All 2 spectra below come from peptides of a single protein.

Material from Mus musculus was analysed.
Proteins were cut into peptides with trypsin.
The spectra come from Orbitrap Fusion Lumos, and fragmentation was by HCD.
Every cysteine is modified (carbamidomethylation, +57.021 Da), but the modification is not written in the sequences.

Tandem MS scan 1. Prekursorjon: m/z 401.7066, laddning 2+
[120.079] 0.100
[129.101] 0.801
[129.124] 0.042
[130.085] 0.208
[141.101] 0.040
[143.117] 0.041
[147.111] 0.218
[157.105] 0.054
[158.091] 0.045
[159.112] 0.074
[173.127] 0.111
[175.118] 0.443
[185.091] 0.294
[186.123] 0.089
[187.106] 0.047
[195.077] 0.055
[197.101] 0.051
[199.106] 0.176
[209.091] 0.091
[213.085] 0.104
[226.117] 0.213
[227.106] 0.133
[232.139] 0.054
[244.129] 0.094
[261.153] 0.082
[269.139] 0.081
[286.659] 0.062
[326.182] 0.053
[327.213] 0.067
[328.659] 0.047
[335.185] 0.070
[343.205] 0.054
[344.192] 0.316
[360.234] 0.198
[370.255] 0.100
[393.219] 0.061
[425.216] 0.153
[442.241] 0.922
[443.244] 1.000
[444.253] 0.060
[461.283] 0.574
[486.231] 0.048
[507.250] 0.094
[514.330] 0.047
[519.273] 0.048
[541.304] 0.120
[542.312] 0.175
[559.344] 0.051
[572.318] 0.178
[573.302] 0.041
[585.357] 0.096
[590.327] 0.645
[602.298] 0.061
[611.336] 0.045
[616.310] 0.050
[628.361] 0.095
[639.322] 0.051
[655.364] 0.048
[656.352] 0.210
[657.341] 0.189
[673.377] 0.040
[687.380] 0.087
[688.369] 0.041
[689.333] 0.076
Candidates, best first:
1. DPETGKR [98%]
Labelled peaks:
[120.079] 0.100 <unassigned>
[129.101] 0.801 <unassigned>
[129.124] 0.042 <unassigned>
[130.085] 0.208 <unassigned>
[141.101] 0.040 <unassigned>
[143.117] 0.041 <unassigned>
[147.111] 0.218 <unassigned>
[157.105] 0.054 <unassigned>
[158.091] 0.045 <y1-NH3>
[159.112] 0.074 <unassigned>
[173.127] 0.111 <unassigned>
[175.118] 0.443 <y1>
[185.091] 0.294 <a2>
[186.123] 0.089 <unassigned>
[187.106] 0.047 <unassigned>
[195.077] 0.055 <b2-H2O>
[197.101] 0.051 <unassigned>
[199.106] 0.176 <unassigned>
[209.091] 0.091 <unassigned>
[213.085] 0.104 <b2>
[226.117] 0.213 <unassigned>
[227.106] 0.133 <unassigned>
[232.139] 0.054 <unassigned>
[244.129] 0.094 <unassigned>
[261.153] 0.082 <unassigned>
[269.139] 0.081 <unassigned>
[286.659] 0.062 <y5-H2O^2+>
[326.182] 0.053 <unassigned>
[327.213] 0.067 <unassigned>
[328.659] 0.047 <unassigned>
[335.185] 0.070 <y6-H2O^2+>
[343.205] 0.054 <y3-NH3>
[344.192] 0.316 <y6^2+>
[360.234] 0.198 <y3>
[370.255] 0.100 <unassigned>
[393.219] 0.061 <unassigned>
[425.216] 0.153 <unassigned>
[442.241] 0.922 <unassigned>
[443.244] 1.000 <unassigned>
[444.253] 0.060 <y4-NH3>
[461.283] 0.574 <y4>
[486.231] 0.048 <unassigned>
[507.250] 0.094 <unassigned>
[514.330] 0.047 <unassigned>
[519.273] 0.048 <unassigned>
[541.304] 0.120 <unassigned>
[542.312] 0.175 <unassigned>
[559.344] 0.051 <unassigned>
[572.318] 0.178 <y5-H2O>
[573.302] 0.041 <y5-NH3>
[585.357] 0.096 <unassigned>
[590.327] 0.645 <y5>
[602.298] 0.061 <unassigned>
[611.336] 0.045 <unassigned>
[616.310] 0.050 <unassigned>
[628.361] 0.095 <unassigned>
[639.322] 0.051 <unassigned>
[655.364] 0.048 <unassigned>
[656.352] 0.210 <unassigned>
[657.341] 0.189 <unassigned>
[673.377] 0.040 <unassigned>
[687.380] 0.087 <y6>
[688.369] 0.041 <unassigned>
[689.333] 0.076 <unassigned>

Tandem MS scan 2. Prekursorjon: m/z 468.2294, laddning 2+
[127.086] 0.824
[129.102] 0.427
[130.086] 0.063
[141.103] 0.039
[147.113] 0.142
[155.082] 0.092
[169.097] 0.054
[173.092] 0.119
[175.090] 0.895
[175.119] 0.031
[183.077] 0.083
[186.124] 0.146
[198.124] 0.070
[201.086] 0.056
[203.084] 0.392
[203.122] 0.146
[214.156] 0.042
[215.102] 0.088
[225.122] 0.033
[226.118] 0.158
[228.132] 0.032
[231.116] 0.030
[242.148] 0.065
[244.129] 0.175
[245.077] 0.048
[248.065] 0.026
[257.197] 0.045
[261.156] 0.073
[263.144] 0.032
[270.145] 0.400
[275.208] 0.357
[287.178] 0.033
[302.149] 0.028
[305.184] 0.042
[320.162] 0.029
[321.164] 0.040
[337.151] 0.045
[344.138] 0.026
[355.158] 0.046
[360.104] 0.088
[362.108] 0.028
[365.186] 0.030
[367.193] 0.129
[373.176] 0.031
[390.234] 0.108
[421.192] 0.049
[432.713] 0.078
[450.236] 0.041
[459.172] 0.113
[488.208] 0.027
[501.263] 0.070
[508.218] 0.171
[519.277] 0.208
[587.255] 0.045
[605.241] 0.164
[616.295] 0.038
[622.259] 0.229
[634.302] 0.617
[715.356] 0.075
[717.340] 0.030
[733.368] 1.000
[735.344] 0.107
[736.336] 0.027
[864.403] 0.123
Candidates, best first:
1. AMVDEDKK [99%]
Labelled peaks:
[127.086] 0.824 <unassigned>
[129.102] 0.427 <y1-H2O>
[130.086] 0.063 <y1-NH3>
[141.103] 0.039 <unassigned>
[147.113] 0.142 <y1>
[155.082] 0.092 <unassigned>
[169.097] 0.054 <unassigned>
[173.092] 0.119 <unassigned>
[175.090] 0.895 <a2>
[175.119] 0.031 <unassigned>
[183.077] 0.083 <unassigned>
[186.124] 0.146 <unassigned>
[198.124] 0.070 <unassigned>
[201.086] 0.056 <unassigned>
[203.084] 0.392 <b2>
[203.122] 0.146 <internal-MV-CO>
[214.156] 0.042 <unassigned>
[215.102] 0.088 <internal-VD>
[225.122] 0.033 <unassigned>
[226.118] 0.158 <unassigned>
[228.132] 0.032 <unassigned>
[231.116] 0.030 <internal-MV>
[242.148] 0.065 <unassigned>
[244.129] 0.175 <internal-DK>
[245.077] 0.048 <internal-DE>
[248.065] 0.026 <unassigned>
[257.197] 0.045 <y2-H2O>
[261.156] 0.073 <unassigned>
[263.144] 0.032 <unassigned>
[270.145] 0.400 <unassigned>
[275.208] 0.357 <y2>
[287.178] 0.033 <unassigned>
[302.149] 0.028 <b3>
[305.184] 0.042 <unassigned>
[320.162] 0.029 <unassigned>
[321.164] 0.040 <unassigned>
[337.151] 0.045 <unassigned>
[344.138] 0.026 <unassigned>
[355.158] 0.046 <unassigned>
[360.104] 0.088 <internal-DED>
[362.108] 0.028 <unassigned>
[365.186] 0.030 <unassigned>
[367.193] 0.129 <y6^2+>
[373.176] 0.031 <unassigned>
[390.234] 0.108 <y3>
[421.192] 0.049 <unassigned>
[432.713] 0.078 <y7^2+>
[450.236] 0.041 <unassigned>
[459.172] 0.113 <internal-VDED>
[488.208] 0.027 <unassigned>
[501.263] 0.070 <y4-H2O>
[508.218] 0.171 <unassigned>
[519.277] 0.208 <y4>
[587.255] 0.045 <unassigned>
[605.241] 0.164 <unassigned>
[616.295] 0.038 <y5-H2O>
[622.259] 0.229 <unassigned>
[634.302] 0.617 <y5>
[715.356] 0.075 <y6-H2O>
[717.340] 0.030 <unassigned>
[733.368] 1.000 <y6>
[735.344] 0.107 <unassigned>
[736.336] 0.027 <unassigned>
[864.403] 0.123 <y7>

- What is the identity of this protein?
  Regucalcin (Rgn, Q64374).

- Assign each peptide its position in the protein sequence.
  AMVDEDKK (91-98), DPETGKR (228-234).

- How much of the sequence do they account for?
  5% coverage, from 15 of 299 residues.